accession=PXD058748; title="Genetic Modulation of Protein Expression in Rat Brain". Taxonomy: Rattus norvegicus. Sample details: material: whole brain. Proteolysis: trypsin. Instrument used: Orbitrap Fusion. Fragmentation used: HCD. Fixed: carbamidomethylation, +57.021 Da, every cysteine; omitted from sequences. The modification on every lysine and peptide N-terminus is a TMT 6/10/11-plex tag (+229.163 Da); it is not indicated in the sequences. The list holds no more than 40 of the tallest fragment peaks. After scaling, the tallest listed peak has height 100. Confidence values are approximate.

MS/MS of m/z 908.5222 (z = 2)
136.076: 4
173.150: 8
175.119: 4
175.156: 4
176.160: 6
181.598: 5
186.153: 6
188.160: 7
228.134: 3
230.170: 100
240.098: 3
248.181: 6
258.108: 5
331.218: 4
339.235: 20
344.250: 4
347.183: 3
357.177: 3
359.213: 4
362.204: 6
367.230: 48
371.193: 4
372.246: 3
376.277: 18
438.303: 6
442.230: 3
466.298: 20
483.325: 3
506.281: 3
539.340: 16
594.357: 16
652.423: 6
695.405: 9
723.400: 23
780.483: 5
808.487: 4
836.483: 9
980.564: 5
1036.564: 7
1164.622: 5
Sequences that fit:
1. HVQELAEQLYK, 0.99
Formula: C77[13C]8H136N18[15N]2O23; Calculated mass: 1815.0296 Da; Precursor mass error: +0.1 ppm; Backbone bonds with an ion: 9 of 10; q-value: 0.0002; Protein match: SET binding factor 1 (Sbf1, M0RAP5); Taxon: Rattus norvegicus
Peak labels: 376.28: y1; 539.34: y2; 652.42: y3; 780.48: y4; 980.56: y6; 367.23: b1; 466.30: b2; 594.36: b3; 723.40: b4; 836.48: b5; 1036.56: b7; 1164.62: b8; 339.24: a1; 438.30: a2; 695.41: a4; 808.49: a5; 228.13: VQ internal; 240.10: QE-H2O internal; 258.11: QE internal; 357.18: VQE internal; 371.19: QEL internal; 442.23: QELA internal; 136.08: Imm-Y; 230.17: whole tag